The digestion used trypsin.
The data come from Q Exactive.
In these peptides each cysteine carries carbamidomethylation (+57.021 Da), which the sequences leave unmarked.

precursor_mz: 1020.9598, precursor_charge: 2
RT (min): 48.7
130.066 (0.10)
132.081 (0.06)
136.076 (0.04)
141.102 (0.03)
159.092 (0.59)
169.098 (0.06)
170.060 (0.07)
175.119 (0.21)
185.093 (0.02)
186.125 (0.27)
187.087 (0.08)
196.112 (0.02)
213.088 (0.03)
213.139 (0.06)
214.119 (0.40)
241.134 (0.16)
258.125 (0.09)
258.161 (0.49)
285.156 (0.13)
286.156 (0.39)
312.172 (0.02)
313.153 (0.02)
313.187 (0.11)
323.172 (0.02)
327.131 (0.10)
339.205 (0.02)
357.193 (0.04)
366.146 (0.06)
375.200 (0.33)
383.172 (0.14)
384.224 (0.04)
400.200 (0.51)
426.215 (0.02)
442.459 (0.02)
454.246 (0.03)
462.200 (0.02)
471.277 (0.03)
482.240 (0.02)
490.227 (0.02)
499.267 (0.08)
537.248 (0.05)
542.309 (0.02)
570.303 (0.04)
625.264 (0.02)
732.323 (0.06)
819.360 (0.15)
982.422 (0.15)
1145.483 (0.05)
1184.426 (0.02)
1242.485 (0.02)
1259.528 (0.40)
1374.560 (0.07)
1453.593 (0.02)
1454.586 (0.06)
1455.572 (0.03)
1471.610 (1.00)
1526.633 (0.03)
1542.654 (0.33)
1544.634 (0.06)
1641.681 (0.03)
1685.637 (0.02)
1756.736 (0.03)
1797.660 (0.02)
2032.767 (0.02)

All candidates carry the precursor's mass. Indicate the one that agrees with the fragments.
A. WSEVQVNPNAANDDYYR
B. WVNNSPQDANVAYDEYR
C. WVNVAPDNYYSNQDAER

(C)

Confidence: almost certain, 99%
Fragment assignments: 136.076: Y immonium, 141.102: int. AP-CO, 159.092: W immonium, 169.098: int. AP, 175.119: y1, 185.093: int. PD-CO, 186.125: int. VN-CO, 213.088: int. PD, 214.119: int. VN, 258.161: a2, 285.156: int. NVA, 286.156: b2, 313.187: int. VNV, 327.131: int. PDN, 357.193: y3-H2O, 375.200: y3, 383.172: b3-NH3, 384.224: int. VNVA, 400.200: b3, 482.240: b4-NH3, 490.227: y4, 499.267: b4, 542.309: a5, 570.303: b5, 732.323: y6, 819.360: y7, 982.422: y8, 1145.483: y9, 1259.528: y10, 1374.560: y11, 1453.593: y12-H2O, 1454.586: y12-NH3, 1471.610: y12, 1542.654: y13